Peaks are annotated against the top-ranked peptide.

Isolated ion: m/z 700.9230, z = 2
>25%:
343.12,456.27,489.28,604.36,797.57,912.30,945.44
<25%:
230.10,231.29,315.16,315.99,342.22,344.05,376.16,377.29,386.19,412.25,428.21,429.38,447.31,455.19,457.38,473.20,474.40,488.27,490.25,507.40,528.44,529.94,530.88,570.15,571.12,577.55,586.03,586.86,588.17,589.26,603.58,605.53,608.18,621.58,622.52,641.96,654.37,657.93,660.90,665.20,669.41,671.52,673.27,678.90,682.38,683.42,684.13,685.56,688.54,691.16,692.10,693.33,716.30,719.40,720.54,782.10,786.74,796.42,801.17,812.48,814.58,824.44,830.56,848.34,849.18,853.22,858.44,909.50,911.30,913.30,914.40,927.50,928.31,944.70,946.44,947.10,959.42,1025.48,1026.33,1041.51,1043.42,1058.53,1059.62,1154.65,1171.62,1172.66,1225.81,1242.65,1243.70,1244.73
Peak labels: 376.16 is y1 +K[TMT6plex] | 489.28 is y2 +L | 604.36 is y3 +D | 945.44 is y6 +DPE | 473.20 is y6^2+ | 1058.53 is y7 +L | 529.94 is y7^2+ | 343.12 is b1 +[TMT6plex]-L | 456.27 is b2 +L | 797.57 is b5 +DPE | 912.30 is b6 +D | 1025.48 is b7 +L | 927.50 is y6-H2O | 315.16 is a1 | 428.21 is a2 | 692.10 is parent-H2O^2+ | 377.29 is y1 13C | 457.38 is b2 13C | 490.25 is y2 13C | 605.53 is y3 13C | 913.30 is b6 13C | 928.31 is y6-H2O 13C | 946.44 is y6 13C | 1059.62 is y7 13C
Ranking:
* [TMT6plex]-LLDPEDLK[TMT6plex] - moderate
* [TMT6plex]-IIDPEDLK[TMT6plex] - very low
Mass alone cannot separate the I and L versions.

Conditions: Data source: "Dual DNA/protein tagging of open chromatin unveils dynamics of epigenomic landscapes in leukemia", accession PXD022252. The sample under study is from Homo sapiens. Experimental condition: material: nuclear lysate; extract: streptavidin enrichment of biotin-tagged chromatin proteins. Cleaved with trypsin. The instrument in this experiment was LTQ Orbitrap; ions were fragmented by CID. Fragment masses are of low resolution, good to about 0.5 m/z.